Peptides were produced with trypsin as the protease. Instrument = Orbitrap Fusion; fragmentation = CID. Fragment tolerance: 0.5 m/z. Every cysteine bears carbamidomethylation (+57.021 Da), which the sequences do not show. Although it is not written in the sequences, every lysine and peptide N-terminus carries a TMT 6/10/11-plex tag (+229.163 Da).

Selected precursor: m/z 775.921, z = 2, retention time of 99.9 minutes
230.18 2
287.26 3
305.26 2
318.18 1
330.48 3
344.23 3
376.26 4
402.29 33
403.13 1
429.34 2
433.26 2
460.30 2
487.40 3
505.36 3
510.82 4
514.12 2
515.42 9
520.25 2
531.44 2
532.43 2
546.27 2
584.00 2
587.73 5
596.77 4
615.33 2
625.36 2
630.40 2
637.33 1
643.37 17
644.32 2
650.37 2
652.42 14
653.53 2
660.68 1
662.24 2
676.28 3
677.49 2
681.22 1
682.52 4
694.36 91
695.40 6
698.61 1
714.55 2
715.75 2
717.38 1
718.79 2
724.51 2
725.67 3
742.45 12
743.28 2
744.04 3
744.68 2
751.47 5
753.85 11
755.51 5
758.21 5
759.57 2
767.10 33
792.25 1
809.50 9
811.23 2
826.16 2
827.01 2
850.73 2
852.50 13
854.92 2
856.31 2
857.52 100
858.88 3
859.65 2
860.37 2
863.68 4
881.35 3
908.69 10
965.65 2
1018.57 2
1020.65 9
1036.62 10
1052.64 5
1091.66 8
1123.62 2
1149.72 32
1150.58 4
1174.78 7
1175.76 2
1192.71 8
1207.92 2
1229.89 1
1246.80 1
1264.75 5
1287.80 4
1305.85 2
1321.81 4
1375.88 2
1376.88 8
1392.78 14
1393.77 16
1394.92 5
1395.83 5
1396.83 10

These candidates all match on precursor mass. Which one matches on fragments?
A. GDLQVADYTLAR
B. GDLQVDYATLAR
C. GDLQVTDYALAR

B. Matched b and y ions per candidate: 15 for A, 19 for B and 13 for C.

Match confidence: almost certain, 99%
Matched peaks: {"531.44": "y5+", "694.36": "y6+", "809.50": "y7+", "908.69": "y8+", "1036.62": "y9+", "1149.72": "y10+", "1264.75": "y11+", "287.26": "b1+", "402.29": "b2+", "515.42": "b3+", "643.37": "b4+", "742.45": "b5+", "857.52": "b6+", "1020.65": "b7+", "1091.66": "b8+", "1192.71": "b9+", "1305.85": "b10+", "1376.88": "b11+", "1174.78": "b9-H2O+", "1287.80": "b10-H2O+", "487.40": "a3+", "714.55": "a5+", "767.10": "precursor-H2O++", "403.13": "b2+ M+1", "644.32": "b4+ M+1", "695.40": "y6+ M+1", "743.28": "b5+ M+1", "1150.58": "y10+ M+1"}